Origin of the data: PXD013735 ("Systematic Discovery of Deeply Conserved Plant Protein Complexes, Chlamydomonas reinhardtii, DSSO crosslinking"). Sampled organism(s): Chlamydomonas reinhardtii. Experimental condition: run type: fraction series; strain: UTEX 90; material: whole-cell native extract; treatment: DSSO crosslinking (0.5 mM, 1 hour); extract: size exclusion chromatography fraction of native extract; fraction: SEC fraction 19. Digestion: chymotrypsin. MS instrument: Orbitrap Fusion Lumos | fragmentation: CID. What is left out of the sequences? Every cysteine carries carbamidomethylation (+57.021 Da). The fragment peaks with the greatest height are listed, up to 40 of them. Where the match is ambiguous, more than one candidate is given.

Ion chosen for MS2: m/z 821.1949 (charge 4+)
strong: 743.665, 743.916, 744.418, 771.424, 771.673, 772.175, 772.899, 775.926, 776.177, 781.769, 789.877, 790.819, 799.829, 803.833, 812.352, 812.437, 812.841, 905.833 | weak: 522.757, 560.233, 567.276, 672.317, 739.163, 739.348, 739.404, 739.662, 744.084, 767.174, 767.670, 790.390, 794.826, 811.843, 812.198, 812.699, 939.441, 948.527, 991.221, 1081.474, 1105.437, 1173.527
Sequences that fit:
1. SIRRDTEGEPLGRGTKIILHLKEDQKEY | low, 60%
Measured neutral mass: 3280.750 Da
Identified fragments: 905.833 is b24^3, 991.221 is b26^3, 744.084 is b20^3, 567.276 is y4, 939.441 is y7, 948.527 is b25^3, 522.757 is b9^2